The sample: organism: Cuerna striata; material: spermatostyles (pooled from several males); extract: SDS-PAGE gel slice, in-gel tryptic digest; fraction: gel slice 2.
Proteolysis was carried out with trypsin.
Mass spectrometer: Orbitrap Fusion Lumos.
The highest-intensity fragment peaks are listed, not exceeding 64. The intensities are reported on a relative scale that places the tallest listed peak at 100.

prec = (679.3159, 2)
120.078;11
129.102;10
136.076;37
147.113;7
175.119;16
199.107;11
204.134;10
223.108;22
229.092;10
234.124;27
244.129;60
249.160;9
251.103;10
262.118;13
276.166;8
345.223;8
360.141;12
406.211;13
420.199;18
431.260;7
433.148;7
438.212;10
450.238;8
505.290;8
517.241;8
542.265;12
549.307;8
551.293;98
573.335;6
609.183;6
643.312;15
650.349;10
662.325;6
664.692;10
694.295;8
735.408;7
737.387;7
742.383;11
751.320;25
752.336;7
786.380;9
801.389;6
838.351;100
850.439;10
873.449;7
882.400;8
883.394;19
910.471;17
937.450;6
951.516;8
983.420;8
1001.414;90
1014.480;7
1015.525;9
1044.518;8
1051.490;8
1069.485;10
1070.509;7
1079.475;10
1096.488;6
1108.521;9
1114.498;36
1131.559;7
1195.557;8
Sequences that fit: {"SGVLYSGC[Carbamidomethyl]QC[Carbamidomethyl]VK": "secure"}
Modifications: carbamidomethylation on C8 and carbamidomethylation on C10; Elemental formula: C56H92N16O19S2; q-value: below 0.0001; Residues whose order the peaks leave open: S1-V3, C8-Q9, C10-V11
Fragment annotation: 147.11 = y1, 406.21 = y3, 694.30 = y5, 751.32 = y6, 838.35 = y7, 1001.41 = y8, 1114.50 = y9, 244.13 = b3, 129.10 = y1-H2O, 517.24 = y4-NH3, 1096.49 = y9-H2O, 1195.56 = y10-H2O, 223.11 = int(YS-CO), 251.10 = int(YS), 433.15 = int(SGC[Carbamidomethyl]Q), 136.08 = imm(Y)